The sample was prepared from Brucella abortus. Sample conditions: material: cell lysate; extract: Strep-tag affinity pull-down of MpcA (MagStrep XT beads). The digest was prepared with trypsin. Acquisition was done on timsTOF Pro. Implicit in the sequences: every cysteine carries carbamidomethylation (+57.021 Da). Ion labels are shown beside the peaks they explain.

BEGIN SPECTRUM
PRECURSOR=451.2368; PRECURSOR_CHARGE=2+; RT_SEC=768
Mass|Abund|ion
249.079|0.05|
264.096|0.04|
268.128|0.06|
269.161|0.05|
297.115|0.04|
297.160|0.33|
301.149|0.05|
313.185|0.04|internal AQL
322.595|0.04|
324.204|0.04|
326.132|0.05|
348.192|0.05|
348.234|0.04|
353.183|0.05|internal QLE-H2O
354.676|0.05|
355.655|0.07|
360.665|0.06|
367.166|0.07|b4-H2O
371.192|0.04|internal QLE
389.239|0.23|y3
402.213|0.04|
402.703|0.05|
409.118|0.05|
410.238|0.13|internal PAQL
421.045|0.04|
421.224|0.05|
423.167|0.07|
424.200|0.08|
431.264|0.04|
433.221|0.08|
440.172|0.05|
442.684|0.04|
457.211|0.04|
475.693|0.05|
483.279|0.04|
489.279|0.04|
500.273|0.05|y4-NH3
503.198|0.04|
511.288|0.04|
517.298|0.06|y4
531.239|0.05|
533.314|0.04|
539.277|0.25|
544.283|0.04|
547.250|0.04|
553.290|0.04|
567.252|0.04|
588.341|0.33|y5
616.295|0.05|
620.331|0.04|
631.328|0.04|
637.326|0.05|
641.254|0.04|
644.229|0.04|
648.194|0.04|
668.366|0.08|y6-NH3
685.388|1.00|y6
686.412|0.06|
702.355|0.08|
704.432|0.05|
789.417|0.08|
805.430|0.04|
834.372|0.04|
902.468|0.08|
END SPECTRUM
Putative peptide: TDPAQLEK
Confidence in the match: 98%
Not ruled out: nothing close
Formula: C38H64N10O15; Mass error: +4.2 ppm; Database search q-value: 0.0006; From protein: Peptidyl-tRNA hydrolase (pth, Q9AEQ5); Organism: Brucella abortus; Order not shown by the fragments: T1-D2, L6-K8